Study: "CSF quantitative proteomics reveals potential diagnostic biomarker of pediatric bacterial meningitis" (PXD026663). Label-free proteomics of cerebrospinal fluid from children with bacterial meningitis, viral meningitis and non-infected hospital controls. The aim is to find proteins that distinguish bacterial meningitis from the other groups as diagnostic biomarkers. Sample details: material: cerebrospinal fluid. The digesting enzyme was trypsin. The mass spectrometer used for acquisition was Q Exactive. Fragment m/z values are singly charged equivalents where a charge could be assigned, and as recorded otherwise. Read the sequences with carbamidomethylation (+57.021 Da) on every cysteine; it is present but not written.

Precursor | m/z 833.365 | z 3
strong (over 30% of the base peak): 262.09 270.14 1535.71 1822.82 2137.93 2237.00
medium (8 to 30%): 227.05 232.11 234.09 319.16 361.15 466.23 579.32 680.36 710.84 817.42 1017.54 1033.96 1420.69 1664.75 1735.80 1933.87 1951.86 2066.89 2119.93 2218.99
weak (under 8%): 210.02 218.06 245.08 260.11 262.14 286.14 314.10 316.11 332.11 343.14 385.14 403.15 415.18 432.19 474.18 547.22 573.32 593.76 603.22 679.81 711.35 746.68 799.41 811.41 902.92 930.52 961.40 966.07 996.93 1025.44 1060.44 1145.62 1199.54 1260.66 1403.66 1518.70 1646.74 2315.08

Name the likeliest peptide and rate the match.
TCVADESAEN[Deamidated]CDKSLHTLFGDK [very strong, 99%]

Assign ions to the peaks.
232.11 = CV-CO internal, 234.09 = a2, 245.08 = DE internal, 260.11 = CV internal, 262.09 = b2, 262.14 = y2, 286.14 = VAD internal, 314.10 = DES-H2O internal, 316.11 = ADE internal, 319.16 = y3, 332.11 = DES internal, 343.14 = b3-H2O, 361.15 = b3, 403.15 = ADES internal, 415.18 = VADE internal, 432.19 = b4, 466.23 = y4, 547.22 = b5, 573.32 = y10++, 579.32 = y5, 680.36 = y6, 710.84 = y12++, 799.41 = y7-H2O, 817.42 = y7, 902.92 = y16-H2O++, 1017.54 = y9, 1025.44 = y18-NH3++, 1033.96 = y18++, 1145.62 = y10, 1260.66 = y11, 1403.66 = y12-NH3, 1420.69 = y12, 1518.70 = y13-NH3, 1535.71 = y13, 1646.74 = y14-H2O, 1664.75 = y14, 1735.80 = y15, 1822.82 = y16, 1933.87 = y17-H2O, 1951.86 = y17, 2066.89 = y18, 2119.93 = y19-H2O, 2137.93 = y19, 2218.99 = y20-H2O, 2237.00 = y20

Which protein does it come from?
Albumin (ALB, P02768), residues 76 to 97.

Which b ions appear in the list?
b2, b3, b4 and b5.

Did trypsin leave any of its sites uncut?
The count is 1, after K13.